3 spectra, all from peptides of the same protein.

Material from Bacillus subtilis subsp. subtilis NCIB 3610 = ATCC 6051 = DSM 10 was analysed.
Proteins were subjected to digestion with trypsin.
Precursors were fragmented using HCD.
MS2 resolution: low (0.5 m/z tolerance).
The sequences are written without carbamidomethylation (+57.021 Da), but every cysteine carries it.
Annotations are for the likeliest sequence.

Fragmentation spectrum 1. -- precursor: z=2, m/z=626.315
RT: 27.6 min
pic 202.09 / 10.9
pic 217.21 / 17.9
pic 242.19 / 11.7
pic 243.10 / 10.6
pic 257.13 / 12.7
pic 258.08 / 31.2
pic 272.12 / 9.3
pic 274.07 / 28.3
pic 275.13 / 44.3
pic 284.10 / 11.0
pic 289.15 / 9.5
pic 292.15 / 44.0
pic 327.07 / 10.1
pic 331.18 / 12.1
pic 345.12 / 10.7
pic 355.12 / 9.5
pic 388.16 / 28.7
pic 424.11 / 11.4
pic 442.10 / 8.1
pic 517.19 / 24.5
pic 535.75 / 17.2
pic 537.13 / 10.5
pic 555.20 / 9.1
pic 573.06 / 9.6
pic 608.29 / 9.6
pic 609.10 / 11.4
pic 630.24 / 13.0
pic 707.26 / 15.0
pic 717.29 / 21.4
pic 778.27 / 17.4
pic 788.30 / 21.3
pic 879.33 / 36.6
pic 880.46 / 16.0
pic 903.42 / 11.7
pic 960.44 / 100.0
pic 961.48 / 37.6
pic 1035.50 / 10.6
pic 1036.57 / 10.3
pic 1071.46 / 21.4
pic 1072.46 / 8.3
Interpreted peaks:
  275.13 y(2)
  388.16 y(3)
  517.19 y(4)
  630.24 y(5)
  717.29 y(6)
  788.30 y(7)
  903.42 y(8)
  960.44 y(9)
  292.15 b(2)
  257.13 y(2)-H2O
  258.08 y(2)-NH3
  1071.46 y(10)-NH3
  274.07 b(2)-H2O
  707.26 a(7)
  961.48 y(9) 13C
  1072.46 y(10)-NH3 13C
Top candidate: YQGDASLELQK
Reliability: very high, 99%
Alternative assignments: -

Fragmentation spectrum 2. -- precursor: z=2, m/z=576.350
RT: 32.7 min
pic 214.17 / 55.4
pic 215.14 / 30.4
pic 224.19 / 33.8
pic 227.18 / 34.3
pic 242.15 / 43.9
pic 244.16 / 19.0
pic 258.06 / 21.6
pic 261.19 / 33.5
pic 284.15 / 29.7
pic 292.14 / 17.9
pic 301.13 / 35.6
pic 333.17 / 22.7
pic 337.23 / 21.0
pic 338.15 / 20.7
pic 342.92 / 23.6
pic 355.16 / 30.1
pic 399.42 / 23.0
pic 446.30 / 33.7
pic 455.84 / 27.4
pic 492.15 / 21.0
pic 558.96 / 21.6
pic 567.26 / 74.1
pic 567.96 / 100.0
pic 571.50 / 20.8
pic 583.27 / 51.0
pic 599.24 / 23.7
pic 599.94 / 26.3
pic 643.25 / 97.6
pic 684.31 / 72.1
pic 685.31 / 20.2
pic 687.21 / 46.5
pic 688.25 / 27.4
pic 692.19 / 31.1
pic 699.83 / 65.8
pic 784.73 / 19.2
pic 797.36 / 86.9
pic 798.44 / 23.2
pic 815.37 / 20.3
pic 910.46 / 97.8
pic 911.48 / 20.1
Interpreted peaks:
  333.17 y(3)
  446.30 y(4)
  583.27 y(5)
  292.14 y(5)^2
  684.31 y(6)
  342.92 y(6)^2
  797.36 y(7)
  399.42 y(7)^2
  910.46 y(8)
  455.84 y(8)^2
  242.15 b(2)
  355.16 b(3)
  337.23 b(3)-H2O
  214.17 a(2)
  567.26 p-H2O^2
  685.31 y(6) 13C
  798.44 y(7) 13C
  911.48 y(8) 13C
Top candidate: QLILTHISAR
Reliability: very high, 99%
Alternative assignments: -

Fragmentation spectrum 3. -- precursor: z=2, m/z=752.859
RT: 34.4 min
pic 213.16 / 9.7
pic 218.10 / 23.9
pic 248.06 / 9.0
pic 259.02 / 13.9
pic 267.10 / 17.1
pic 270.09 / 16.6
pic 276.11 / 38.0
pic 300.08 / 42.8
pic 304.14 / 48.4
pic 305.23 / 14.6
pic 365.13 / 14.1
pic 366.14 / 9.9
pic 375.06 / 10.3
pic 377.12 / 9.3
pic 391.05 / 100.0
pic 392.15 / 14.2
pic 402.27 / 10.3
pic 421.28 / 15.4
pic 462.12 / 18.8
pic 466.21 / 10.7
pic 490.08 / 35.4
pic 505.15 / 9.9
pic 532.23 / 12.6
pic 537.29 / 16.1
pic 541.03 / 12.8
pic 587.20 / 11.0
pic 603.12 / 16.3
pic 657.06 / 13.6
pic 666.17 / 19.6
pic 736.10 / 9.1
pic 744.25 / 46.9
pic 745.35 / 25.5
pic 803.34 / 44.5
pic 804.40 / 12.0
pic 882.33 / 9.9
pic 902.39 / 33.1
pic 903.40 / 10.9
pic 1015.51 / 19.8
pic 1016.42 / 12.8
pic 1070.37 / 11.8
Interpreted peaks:
  218.10 y(2)
  365.13 y(3)
  466.21 y(4)
  537.29 y(5)
  666.17 y(6)
  803.34 y(7)
  402.27 y(7)^2
  902.39 y(8)
  1015.51 y(9)
  276.11 b(2)
  391.05 b(3)
  490.08 b(4)
  603.12 b(5)
  259.02 b(2)-NH3
  248.06 a(2)
  462.12 a(4)
  744.25 p-H2O^2
  392.15 b(3) 13C
  804.40 y(7) 13C
  903.40 y(8) 13C
  1016.42 y(9) 13C
Top candidate: DCDVLVHEATFAK
Reliability: very high, 99%
Alternative assignments: -

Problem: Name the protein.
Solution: Ribonuclease Z (rnz, P54548).

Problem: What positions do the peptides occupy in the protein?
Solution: DCDVLVHEATFAK (224-236), QLILTHISAR (264-273), YQGDASLELQK (274-284).

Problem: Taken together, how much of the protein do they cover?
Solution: The coverage comes to 34 of 307 residues, or 11%.